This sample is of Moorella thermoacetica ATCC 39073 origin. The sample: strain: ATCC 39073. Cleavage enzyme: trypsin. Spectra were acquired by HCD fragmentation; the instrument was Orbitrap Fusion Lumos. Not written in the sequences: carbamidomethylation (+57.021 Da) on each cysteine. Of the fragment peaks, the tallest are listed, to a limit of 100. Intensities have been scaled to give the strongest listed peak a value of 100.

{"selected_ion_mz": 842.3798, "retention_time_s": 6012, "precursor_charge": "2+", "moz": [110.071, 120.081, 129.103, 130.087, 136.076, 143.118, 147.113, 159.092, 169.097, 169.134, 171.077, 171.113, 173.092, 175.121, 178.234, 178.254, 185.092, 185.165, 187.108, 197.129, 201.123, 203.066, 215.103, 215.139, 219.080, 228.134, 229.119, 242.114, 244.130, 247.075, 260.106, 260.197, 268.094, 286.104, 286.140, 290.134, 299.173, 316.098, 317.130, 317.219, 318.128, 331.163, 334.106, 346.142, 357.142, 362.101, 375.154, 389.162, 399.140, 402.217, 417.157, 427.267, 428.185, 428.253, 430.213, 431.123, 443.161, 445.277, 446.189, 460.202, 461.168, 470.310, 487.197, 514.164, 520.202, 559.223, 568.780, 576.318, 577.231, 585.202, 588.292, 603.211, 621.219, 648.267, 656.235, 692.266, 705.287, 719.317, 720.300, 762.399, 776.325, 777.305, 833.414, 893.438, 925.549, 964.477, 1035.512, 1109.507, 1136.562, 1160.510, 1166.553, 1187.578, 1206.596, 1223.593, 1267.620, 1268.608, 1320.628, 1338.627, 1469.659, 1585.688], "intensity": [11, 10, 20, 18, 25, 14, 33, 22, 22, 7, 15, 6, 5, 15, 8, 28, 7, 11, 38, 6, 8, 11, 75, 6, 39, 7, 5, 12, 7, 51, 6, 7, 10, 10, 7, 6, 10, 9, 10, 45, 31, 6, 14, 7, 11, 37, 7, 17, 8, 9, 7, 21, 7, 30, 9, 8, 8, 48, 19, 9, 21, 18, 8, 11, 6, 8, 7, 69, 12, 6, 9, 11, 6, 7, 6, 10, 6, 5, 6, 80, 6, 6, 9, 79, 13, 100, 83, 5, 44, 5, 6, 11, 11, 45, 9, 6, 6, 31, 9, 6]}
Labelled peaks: 129.10 = y1-H2O+, 130.09 = y1-NH3+, 143.12 = internal GI-CO, 147.11 = y1+, 159.09 = imm. W, 171.11 = internal GI, 173.09 = internal TA, 187.11 = a2+, 203.07 = internal DS, 215.10 = b2+, 219.08 = internal DM-CO, 244.13 = internal TAA, 247.08 = internal DM, 260.11 = internal MQ, 260.20 = y2+, 290.13 = internal MW-CO, 299.17 = internal QGI, 316.10 = internal MDS-H2O, 317.13 = internal MQG, 317.22 = y3+, 318.13 = internal MW, 331.16 = internal STAA, 334.11 = internal MDS, 346.14 = b3+, 362.10 = internal DMD, 375.15 = internal DSTA, 389.16 = internal AMW, 427.27 = y4-H2O+, 428.25 = y4-NH3+, 430.21 = internal MQGI, 443.16 = b4-H2O+, 445.28 = y4+, 446.19 = internal WMQ, 460.20 = internal AAMW, 461.17 = b4+, 520.20 = internal AMWM, 568.78 = y10++, 576.32 = y5+, 577.23 = internal MWMQ, 762.40 = y6+, 893.44 = y7+, 964.48 = y8+, 1035.51 = y9+, 1136.56 = y10+, 1223.59 = y11+, 1338.63 = y12+, 1469.66 = y13+
Suggested sequence: VDMDSTAAMWMQGIK
Match probability: 99%
Could also be: nothing close
Modifications: none | Elemental formula: C71H114N18O23S3 | Calculated mass: 1682.7466 Da | Intensity explained: 72% | Order taken from the database: V1-D2